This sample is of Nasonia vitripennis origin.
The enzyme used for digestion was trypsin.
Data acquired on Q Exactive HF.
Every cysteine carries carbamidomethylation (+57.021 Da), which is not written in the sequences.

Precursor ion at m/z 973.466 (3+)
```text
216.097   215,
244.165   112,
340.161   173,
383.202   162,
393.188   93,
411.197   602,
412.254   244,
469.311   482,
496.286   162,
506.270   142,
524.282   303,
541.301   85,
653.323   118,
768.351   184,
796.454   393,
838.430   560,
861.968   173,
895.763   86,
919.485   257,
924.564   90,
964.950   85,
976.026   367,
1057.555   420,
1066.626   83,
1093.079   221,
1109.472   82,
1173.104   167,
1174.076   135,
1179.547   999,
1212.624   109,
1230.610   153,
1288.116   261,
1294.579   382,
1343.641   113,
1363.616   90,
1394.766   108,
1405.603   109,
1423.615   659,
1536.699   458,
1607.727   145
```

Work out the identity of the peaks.
469.311 = y4 | 796.454 = y7 | 924.564 = y8 | 1066.626 = y10 | 1394.766 = y13 | 861.968 = y16^2 | 919.485 = y17^2 | 976.026 = y18^2 | 1057.555 = y19^2 | 1093.079 = y20^2 | 1173.104 = y21^2 | 1230.610 = y22^2 | 1288.116 = y23^2 | 216.097 = b2 | 1343.641 = y24-NH3^2

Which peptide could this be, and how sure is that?
TNQDDCAYLDSLQAEQAAKPTEPPKK, firm, 99%
Further peaks fit a co-eluting peptide: GGGPAAIEDPEDPAEEPAPK (2+, m/z 973.95): 244.165 = y2 | 340.161 = b5 | 411.197 = b6 | 412.254 = y4 | 524.282 = b7 | 541.301 = y5 | 653.323 = b8 | 768.351 = b9 | 838.430 = y8 | 1109.472 = b12 | 1179.547 = y11 | 1294.579 = y12 | 1423.615 = y13 | 1536.699 = y14